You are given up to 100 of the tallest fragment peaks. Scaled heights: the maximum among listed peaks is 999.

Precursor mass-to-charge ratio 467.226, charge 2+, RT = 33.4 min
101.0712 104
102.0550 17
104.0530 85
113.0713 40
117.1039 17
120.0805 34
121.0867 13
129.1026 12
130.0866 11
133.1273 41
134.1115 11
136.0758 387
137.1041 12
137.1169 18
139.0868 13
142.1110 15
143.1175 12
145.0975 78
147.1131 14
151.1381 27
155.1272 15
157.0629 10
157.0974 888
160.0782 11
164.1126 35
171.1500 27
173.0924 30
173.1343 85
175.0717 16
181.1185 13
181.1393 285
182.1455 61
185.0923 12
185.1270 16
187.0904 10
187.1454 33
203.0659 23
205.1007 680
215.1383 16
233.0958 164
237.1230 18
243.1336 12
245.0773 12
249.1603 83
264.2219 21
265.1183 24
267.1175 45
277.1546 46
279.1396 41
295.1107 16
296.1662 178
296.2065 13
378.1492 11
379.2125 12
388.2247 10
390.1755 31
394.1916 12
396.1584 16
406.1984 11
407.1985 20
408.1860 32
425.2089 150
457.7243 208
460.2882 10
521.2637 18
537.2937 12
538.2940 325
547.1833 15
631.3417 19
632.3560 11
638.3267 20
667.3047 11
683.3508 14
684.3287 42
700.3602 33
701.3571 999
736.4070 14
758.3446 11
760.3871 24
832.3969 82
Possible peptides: {"TMYLEDR(+6.02)": "99%"}
Matched intensity: 63% | Measured neutral mass: 932.437 Da | Residues the ladder does not order: none
Peaks accounted for:
* 181.1393 = y1
* 296.1662 = y2
* 425.2089 = y3
* 538.2940 = y4
* 701.3571 = y5
* 832.3969 = y6
* 233.0958 = b2
* 396.1584 = b3
* 164.1126 = y1-NH3
* 279.1396 = y2-NH3
* 407.1985 = y3-H2O
* 408.1860 = y3-NH3
* 521.2637 = y4-NH3
* 683.3508 = y5-H2O
* 684.3287 = y5-NH3
* 378.1492 = b3-H2O
* 205.1007 = a2
* 215.1383 = internal LE-CO
* 243.1336 = internal LE
* 245.0773 = internal ED
* 249.1603 = internal YL-CO
* 267.1175 = internal MY-CO
* 277.1546 = internal YL
* 295.1107 = internal MY
* 406.1984 = internal YLE
* 102.0550 = E immonium
* 104.0530 = M immonium
* 136.0758 = Y immonium

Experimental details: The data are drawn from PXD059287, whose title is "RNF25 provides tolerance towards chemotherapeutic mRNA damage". Taxon: Homo sapiens. SILAC HAP1 lysates (RIPA, 500 mM NaCl, sonication) pooled 1:1:1, acetone precipitated, trypsin digested; diGly antibody or TiO2 enrichment, SCX fractionation, StageTips; nanoLC C18 55 cm, DDA top15 HCD on Orbitrap. Conditions of this sample: strain: HAP1; material: cells; dose: 5 µM; time: 4 hours; extract: diGly (ubiquitin remnant) peptide enrichment. Digest: trypsin. The peptide ions were fragmented by HCD; the mass spectrometer was Q Exactive Plus.